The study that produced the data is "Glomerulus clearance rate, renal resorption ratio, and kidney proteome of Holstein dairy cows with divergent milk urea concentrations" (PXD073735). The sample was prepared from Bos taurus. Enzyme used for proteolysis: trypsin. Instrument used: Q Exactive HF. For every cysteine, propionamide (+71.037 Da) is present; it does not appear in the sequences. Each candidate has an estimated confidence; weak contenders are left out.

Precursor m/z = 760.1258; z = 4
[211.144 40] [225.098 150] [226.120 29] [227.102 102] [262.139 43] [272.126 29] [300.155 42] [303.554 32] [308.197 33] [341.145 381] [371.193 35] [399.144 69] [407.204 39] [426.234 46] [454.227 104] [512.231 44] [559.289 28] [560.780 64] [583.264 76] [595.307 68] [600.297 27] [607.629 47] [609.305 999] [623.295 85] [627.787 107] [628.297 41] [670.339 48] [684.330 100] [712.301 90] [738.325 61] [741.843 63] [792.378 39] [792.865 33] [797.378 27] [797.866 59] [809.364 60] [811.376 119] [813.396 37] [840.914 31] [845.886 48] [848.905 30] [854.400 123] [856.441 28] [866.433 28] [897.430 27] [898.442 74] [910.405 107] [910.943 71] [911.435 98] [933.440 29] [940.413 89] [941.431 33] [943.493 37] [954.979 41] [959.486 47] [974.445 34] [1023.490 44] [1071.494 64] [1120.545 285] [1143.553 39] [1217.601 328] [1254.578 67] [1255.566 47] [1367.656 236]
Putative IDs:
#1 SHCIAEVEKDAIPENLPPLTADFAE(me)DK 0.85
Mods: methylation on E25
Calculated mass: 3036.4750 Da
Explained intensity: 78%
Cleavages seen: 19 of 26
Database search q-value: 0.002
From protein: Albumin (ALB, P02769)
Taxon: Bos taurus
Fragment annotation:
[211.144 40](internal-IP) [225.098 150](b2) [226.120 29](?) [227.102 102](internal-PE) [262.139 43](y2) [272.126 29](?) [300.155 42](internal-AEV) [303.554 32](?) [308.197 33](internal-LPP) [341.145 381](internal-PEN) [371.193 35](?) [399.144 69](b3) [407.204 39](?) [426.234 46](?) [454.227 104](internal-IPEN) [512.231 44](b4) [559.289 28](?) [560.780 64](y10^2+) [583.264 76](b5) [595.307 68](internal-PPLTAD) [600.297 27](y11-H2O^2+) [607.629 47](b16^3+) [609.305 999](y11^2+) [623.295 85](y5) [627.787 107](b11^2+) [628.297 41](?) [670.339 48](?) [684.330 100](b12^2+) [712.301 90](b6) [738.325 61](y6) [741.843 63](?) [792.378 39](?) [792.865 33](?) [797.378 27](b14^2+) [797.866 59](?) [809.364 60](y7) [811.376 119](b7) [813.396 37](?) [840.914 31](?) [845.886 48](b15-NH3^2+) [848.905 30](?) [854.400 123](b15^2+) [856.441 28](?) [866.433 28](?) [897.430 27](?) [898.442 74](?) [910.405 107](y8) [910.943 71](b16^2+) [911.435 98](?) [933.440 29](?) [940.413 89](b8) [941.431 33](?) [943.493 37](?) [954.979 41](?) [959.486 47](?) [974.445 34](?) [1023.490 44](y9) [1071.494 64](?) [1120.545 285](y10) [1143.553 39](?) [1217.601 328](y11) [1254.578 67](b11) [1255.566 47](?) [1367.656 236](b12)